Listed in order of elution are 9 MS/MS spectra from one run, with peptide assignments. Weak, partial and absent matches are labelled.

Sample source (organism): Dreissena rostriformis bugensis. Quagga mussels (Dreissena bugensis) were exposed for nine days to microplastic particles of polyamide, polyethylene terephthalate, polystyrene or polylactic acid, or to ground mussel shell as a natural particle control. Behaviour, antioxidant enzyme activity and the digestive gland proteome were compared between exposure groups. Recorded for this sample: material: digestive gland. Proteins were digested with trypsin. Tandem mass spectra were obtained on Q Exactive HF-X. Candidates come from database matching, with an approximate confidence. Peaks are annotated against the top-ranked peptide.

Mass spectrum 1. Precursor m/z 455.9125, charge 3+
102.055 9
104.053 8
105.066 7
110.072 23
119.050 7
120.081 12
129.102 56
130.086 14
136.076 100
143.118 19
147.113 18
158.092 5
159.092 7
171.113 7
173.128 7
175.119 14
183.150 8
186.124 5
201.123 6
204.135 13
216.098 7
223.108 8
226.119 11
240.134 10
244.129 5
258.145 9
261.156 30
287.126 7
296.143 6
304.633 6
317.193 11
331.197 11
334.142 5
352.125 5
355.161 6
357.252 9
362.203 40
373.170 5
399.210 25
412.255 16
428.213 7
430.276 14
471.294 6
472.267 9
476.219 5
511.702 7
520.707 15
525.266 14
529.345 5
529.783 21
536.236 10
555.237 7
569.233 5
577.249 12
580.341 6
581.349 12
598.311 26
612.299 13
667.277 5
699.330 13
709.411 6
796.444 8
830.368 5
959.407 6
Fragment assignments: none
Putative peptide: unknown
Precursor neutral mass: 1364.716 Da

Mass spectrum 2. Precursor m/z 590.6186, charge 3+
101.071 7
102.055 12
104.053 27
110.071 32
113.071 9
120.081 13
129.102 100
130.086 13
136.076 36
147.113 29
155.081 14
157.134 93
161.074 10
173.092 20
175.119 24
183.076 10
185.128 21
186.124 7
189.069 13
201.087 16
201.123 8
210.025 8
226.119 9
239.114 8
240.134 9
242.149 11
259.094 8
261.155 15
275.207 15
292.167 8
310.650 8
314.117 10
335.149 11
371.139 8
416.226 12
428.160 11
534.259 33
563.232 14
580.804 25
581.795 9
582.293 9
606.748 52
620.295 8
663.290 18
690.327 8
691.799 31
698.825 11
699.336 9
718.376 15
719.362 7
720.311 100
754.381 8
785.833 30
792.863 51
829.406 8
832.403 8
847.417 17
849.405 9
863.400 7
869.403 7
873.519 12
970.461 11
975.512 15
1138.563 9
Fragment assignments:
y1-H2O+	129.10
a2+	157.13
y13++	792.86
immonium Y	136.08
y1+	147.11
immonium M	104.05
b2+	185.13
y7+	847.42
y8+	975.51
y6+	718.38
y2+	275.21
y1-NH3+	130.09
immonium E	102.06
y11++	698.83
b3+	242.15
y9+	1138.56
y14++	849.41
y7-H2O+	829.41
y11-NH3++	690.33
immonium Q	101.07
Putative peptide: ALGMEEYKEGEQEKK at M+1
Match confidence: 99%
Other possibilities: none found
Calculated mass: 1767.8349 Da
Share of listed intensity explained: 42%
Precursor neutral mass: 1768.834 Da (M+1 peak)

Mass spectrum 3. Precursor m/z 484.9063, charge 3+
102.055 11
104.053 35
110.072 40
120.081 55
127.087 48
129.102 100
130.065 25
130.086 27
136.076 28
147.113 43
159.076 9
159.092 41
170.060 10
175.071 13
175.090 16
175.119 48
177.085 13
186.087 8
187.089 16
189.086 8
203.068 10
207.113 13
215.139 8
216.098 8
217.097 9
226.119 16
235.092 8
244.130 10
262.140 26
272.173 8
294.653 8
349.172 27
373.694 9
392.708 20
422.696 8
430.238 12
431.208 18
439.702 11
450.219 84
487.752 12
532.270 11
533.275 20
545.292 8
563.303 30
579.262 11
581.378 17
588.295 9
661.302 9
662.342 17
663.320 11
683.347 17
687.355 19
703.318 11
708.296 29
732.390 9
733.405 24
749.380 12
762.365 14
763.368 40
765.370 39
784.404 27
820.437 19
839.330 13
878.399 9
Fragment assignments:
y1-H2O+	129.10
y4+	450.22
y1+	147.11
immonium W	159.09
y5+	563.30
y1-NH3+	130.09
y3+	349.17
y2+	262.14
y3++	175.09
a2+	175.07
y6+	749.38
immonium E	102.06
b6+	703.32
y2-H2O+	244.13
b2+	203.07
b5+	588.30
y4-NH3++	217.10
y5-H2O+	545.29
b5++	294.65
Putative peptide: DSKKEDWLTSDK at M+1
Match confidence: 99%
Other possibilities: none found
Calculated mass: 1450.6940 Da
Share of listed intensity explained: 37%
Precursor neutral mass: 1451.697 Da (M+1 peak)

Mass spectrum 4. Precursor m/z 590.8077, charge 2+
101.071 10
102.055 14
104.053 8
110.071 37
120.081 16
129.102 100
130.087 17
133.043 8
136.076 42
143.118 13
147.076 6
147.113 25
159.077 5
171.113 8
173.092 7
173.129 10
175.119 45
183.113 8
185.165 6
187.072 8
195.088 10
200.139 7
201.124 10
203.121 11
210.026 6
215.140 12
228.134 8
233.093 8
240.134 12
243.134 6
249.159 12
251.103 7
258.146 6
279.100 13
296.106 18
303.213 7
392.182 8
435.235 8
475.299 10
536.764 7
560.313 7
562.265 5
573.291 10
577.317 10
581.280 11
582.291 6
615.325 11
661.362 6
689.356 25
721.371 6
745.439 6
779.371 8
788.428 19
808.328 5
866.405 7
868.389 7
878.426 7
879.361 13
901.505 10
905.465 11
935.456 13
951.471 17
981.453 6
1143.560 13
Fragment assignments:
y1+	175.12
immonium Y	136.08
y5+	689.36
y6+	788.43
immonium E	102.06
b2+	279.10
immonium Q	101.07
y7+	901.51
b3+	392.18
y4+	560.31
a2+	251.10
y2+	303.21
Putative peptide: YDLVEEQKR at M+1
Match confidence: 99%
Other possibilities: none found
Calculated mass: 1178.5932 Da
Share of listed intensity explained: 25%
Precursor neutral mass: 1179.601 Da (M+1 peak)

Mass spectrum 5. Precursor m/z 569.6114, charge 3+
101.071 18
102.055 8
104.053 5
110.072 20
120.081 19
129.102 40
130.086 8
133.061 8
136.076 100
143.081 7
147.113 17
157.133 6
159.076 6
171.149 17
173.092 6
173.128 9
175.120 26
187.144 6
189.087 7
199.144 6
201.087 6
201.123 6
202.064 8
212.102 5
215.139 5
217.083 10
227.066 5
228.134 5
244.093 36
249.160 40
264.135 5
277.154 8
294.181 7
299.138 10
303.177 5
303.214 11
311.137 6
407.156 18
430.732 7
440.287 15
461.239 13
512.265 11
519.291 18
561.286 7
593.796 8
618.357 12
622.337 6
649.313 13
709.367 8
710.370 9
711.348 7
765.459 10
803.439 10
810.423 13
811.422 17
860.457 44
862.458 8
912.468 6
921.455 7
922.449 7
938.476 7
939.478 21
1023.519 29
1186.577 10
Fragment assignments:
immonium Y	136.08
y8+	860.46
a2+	249.16
internal-DQ	244.09
y9+	1023.52
y1+	175.12
internal-YDQ	407.16
y4+	519.29
immonium Q	101.07
y11-NH3++	649.31
y5+	618.36
y9++	512.27
y2+	303.21
y7+	803.44
internal-SE	217.08
y10+	1186.58
immonium E	102.06
y10++	593.80
b2+	277.15
internal-SE-CO	189.09
y8++	430.73
internal-QV	228.13
Putative peptide: LYDQYYGGQVSEKR at M+1
Match confidence: 99%
Other possibilities: none found
Calculated mass: 1704.8107 Da
Share of listed intensity explained: 52%
Precursor neutral mass: 1705.812 Da (M+1 peak)

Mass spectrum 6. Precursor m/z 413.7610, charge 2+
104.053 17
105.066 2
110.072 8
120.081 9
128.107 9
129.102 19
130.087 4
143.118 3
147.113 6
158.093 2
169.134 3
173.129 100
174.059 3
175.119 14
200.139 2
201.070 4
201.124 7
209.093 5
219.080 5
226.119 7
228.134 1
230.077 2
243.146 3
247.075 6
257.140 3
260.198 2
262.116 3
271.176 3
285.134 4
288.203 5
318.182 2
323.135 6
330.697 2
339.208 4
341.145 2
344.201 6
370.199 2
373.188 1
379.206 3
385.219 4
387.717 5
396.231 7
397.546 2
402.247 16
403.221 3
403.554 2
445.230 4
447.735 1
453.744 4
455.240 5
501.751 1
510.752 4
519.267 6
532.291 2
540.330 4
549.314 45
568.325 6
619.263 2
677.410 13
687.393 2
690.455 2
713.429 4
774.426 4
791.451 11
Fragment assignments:
a2+	173.13
y1+	175.12
b2+	201.12
y2+	288.20
y6+	713.43
y2-NH3+	271.18
y1-NH3+	158.09
Putative peptide: LSQPLLR
Match confidence: 55%
Other possibilities: none found
Precursor neutral mass: 825.507 Da

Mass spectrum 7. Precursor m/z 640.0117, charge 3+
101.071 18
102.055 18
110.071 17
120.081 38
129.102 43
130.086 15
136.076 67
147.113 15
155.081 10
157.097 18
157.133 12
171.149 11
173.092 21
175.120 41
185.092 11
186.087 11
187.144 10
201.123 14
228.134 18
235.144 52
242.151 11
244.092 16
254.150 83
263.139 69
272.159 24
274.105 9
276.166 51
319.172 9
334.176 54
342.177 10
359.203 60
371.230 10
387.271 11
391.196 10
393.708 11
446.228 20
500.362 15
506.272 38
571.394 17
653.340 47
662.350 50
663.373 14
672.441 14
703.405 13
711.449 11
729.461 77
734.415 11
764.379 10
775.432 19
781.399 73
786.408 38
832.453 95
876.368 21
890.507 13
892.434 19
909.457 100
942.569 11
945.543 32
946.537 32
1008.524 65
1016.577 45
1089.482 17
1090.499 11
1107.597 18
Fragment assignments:
y7+	729.46
y1+	175.12
b8+	876.37
immonium E	102.06
b11+	1089.48
y5+	571.39
y4+	500.36
y6+	672.44
y3+	387.27
y7-H2O+	711.45
y10+	942.57
b3+	274.11
Putative peptide: SGEMKEVDVGGVGTALLVR at M+1
Match confidence: 90%
Other possibilities: none found
Calculated mass: 1916.0037 Da
Share of listed intensity explained: 14%
Precursor neutral mass: 1917.013 Da (M+1 peak)

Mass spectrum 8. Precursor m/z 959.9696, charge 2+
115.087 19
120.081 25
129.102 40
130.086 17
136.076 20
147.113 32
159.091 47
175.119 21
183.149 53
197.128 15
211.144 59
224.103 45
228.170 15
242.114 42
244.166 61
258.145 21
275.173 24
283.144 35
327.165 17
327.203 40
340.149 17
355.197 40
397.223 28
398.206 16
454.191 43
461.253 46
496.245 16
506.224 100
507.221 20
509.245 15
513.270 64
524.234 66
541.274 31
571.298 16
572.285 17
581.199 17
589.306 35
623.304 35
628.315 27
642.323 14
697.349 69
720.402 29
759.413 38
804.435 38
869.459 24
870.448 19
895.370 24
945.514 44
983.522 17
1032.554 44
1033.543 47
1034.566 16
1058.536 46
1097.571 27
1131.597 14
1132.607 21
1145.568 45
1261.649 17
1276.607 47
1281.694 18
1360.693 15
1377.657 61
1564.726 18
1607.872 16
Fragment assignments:
y12+	1377.66
immonium W	159.09
y11+	1276.61
y3+	461.25
y9+	1058.54
b3-H2O+	224.10
y10+	1145.57
b3+	242.11
b4+	355.20
y1-H2O+	129.10
a4+	327.20
y6+	759.41
y4+	589.31
y1+	147.11
b5+	541.27
internal-PLW	397.22
y2+	275.17
y2-NH3+	258.15
y7-NH3+	870.45
y1-NH3+	130.09
y4-NH3+	572.29
y4-H2O+	571.30
b6+	642.32
Putative peptide: GSPLWTMSGNQGLQWQK at M+1
Match confidence: 99%
Other possibilities: none found
Calculated mass: 1916.9203 Da
Share of listed intensity explained: 38%
Precursor neutral mass: 1917.925 Da (M+1 peak)

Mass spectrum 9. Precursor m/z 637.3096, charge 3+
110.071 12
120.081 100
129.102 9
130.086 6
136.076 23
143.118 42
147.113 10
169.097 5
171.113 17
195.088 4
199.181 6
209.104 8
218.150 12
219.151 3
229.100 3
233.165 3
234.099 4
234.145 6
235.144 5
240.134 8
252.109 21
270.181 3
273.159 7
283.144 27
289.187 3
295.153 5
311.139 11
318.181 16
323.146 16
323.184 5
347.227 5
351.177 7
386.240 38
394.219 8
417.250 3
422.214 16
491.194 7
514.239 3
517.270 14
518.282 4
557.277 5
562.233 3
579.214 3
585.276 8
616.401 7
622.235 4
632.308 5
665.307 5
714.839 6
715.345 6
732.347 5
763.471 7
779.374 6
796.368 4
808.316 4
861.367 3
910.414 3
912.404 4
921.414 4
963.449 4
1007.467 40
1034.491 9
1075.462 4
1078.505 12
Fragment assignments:
immonium F	120.08
a2+	143.12
y9+	1007.47
y4+	386.24
internal-FY-CO	283.14
immonium Y	136.08
internal-GGH	252.11
b2+	171.11
b3+	318.18
internal-GGHA	323.15
y10+	1078.51
y2+	218.15
immonium H	110.07
internal-FY	311.14
y1+	147.11
y1-H2O+	129.10
internal-PAA	240.13
internal-HA	209.10
internal-PMFD	491.19
internal-VGGH	351.18
y1-NH3+	130.09
y14++ isotope	715.35
y14++	714.84
y7+	779.37
internal-AP	169.10
y6+	632.31
y13++	665.31
internal-PMFDM	622.24
internal-GH	195.09
y15++	796.37
y8+	910.41
internal-PM	229.10
y3+	289.19
Putative peptide: GLFYVGGHAPMFDMPAAK at M+1
Match confidence: 99%
Other possibilities: none found
Calculated mass: 1907.9062 Da
Share of listed intensity explained: 74%
Precursor neutral mass: 1908.907 Da (M+1 peak)